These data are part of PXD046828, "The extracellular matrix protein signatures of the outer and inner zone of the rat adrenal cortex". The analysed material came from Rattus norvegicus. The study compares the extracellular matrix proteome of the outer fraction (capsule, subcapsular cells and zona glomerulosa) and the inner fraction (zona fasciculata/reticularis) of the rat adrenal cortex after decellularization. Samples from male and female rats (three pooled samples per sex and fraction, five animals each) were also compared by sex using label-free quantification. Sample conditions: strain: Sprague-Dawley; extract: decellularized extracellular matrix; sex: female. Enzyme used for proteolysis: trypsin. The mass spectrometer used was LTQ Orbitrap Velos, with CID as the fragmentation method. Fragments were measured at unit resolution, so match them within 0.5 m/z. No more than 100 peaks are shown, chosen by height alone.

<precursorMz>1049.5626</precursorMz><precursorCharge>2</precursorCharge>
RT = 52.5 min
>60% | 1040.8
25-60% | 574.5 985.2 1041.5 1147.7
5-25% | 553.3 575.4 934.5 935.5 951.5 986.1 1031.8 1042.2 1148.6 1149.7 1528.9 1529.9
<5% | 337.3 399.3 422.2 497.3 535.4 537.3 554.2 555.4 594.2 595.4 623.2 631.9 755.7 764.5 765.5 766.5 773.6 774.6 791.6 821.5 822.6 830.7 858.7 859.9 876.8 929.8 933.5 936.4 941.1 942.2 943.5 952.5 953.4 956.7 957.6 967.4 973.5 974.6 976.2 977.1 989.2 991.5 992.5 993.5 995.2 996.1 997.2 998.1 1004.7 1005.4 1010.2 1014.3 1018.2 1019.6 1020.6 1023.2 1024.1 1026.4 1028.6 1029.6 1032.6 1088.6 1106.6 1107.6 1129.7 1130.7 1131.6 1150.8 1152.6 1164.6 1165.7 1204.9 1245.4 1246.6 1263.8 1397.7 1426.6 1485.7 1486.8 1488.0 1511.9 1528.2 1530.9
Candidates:
1) EGPVGLP(+15.99)GIDGRP(+15.99)GPIGPAGPR, 0.40
Measured neutral mass: 2097.111 Da
Ion assignments: b5-H2O at 422.2; b6-H2O at 535.4; b6 at 553.3; y12²⁺ at 574.5; y16²⁺ at 773.6; y10 at 934.5; y10 13C at 935.5; b10 at 951.5; b10 13C at 952.5; y21-H2O²⁺ at 976.2; y21²⁺ at 985.2; prec-H2O²⁺ at 1040.8; prec-NH3²⁺ at 1041.5; y12-NH3 at 1130.7; y12-NH3 13C at 1131.6; y12 at 1147.7; y12 13C at 1148.6; b12 at 1164.6; b12 13C at 1165.7; y16-NH3 at 1528.9; y16-NH3 13C at 1529.9